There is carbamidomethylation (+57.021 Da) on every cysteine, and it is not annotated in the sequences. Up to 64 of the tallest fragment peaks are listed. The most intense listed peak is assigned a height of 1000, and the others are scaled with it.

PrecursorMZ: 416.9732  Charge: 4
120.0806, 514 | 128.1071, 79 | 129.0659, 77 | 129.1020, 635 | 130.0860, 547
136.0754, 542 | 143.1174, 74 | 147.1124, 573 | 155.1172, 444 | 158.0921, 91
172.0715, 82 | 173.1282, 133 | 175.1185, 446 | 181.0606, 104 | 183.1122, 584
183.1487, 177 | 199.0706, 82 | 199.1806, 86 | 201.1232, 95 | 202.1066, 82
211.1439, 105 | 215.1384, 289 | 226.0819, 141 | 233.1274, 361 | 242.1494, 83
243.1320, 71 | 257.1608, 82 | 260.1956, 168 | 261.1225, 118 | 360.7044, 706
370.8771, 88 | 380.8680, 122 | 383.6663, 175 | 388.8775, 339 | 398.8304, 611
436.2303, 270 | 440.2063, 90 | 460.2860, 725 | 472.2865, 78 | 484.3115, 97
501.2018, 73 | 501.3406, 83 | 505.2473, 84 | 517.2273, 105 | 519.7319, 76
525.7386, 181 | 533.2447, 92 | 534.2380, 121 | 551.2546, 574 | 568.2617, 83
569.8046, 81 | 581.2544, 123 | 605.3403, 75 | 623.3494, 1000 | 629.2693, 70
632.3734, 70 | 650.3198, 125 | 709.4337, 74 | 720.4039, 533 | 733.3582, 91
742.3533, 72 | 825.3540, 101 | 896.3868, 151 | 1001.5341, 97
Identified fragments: 147.1124 is y1 +K, 260.1956 is y2 +I, 501.3406 is y4 +QL, 709.4337 is y6 +AH, 1001.5341 is y8 +YE, 569.8046 is y9 2+ +H, 243.1320 is b2 +IE, 129.1020 is y1-H2O, 130.0860 is y1-NH3, 484.3115 is y4-NH3, 505.2473 is b9-H2O 2+, 215.1384 is a2, 136.0754 is immonium Y
Best candidate: IENGLHYEAHQLIK (0.99)
Modified residues: none
Molecular formula: C75H117N21O22
Calculated monoisotopic mass: 1663.8682 Da
Error: -2.7 ppm
Matched intensity: 23%
Bonds covered: 7 of 13
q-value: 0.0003
Organism: Plasmodium falciparum
Stretches of unproven order: I1-E2, N3-L5, Y7-E8, A9-H10, Q11-L12

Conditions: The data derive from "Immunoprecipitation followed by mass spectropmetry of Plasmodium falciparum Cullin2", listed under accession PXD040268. The specimen is from Plasmodium falciparum 3D7. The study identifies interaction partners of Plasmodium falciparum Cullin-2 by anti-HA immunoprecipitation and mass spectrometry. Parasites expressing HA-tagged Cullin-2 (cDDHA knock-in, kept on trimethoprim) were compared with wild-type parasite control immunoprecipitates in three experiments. The proteins were cleaved with trypsin. How were the spectra acquired? On Q Exactive HF, using HCD.